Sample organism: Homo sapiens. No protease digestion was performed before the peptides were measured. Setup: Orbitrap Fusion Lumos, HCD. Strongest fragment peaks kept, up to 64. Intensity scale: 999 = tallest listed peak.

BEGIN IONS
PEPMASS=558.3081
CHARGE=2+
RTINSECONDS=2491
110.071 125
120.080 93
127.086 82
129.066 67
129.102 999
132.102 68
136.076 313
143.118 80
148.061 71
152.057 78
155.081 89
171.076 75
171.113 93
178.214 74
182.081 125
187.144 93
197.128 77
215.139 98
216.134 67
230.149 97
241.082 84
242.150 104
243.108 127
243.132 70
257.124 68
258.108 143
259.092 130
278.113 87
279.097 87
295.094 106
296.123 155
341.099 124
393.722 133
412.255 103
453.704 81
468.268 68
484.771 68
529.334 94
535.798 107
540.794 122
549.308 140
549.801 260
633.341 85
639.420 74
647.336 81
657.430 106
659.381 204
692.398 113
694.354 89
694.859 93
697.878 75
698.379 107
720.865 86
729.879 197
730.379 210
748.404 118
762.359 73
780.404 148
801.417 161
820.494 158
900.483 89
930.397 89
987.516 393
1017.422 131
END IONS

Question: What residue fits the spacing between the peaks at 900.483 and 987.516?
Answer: The observed gap, 87.033, agrees with the residue mass of serine (S), 87.032.

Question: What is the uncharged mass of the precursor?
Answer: 1114.602 Da [(m/z − 1.00728) × 2].

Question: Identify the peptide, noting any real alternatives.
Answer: KSVTKIYNY 99%

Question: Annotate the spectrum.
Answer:
m/z 136.076: imm(Y)
m/z 182.081: y1
m/z 216.134: b2
m/z 278.113: y2-H2O
m/z 279.097: y2-NH3
m/z 296.123: y2
m/z 549.308: parent-H2O 2+
m/z 549.801: parent-NH3 2+
m/z 639.420: b6-H2O
m/z 657.430: b6
m/z 801.417: y6
m/z 820.494: b7
m/z 900.483: y7
m/z 987.516: y8

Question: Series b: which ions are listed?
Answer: b2, b6 and b7.

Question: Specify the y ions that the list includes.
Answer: y1, y2, y6, y7 and y8.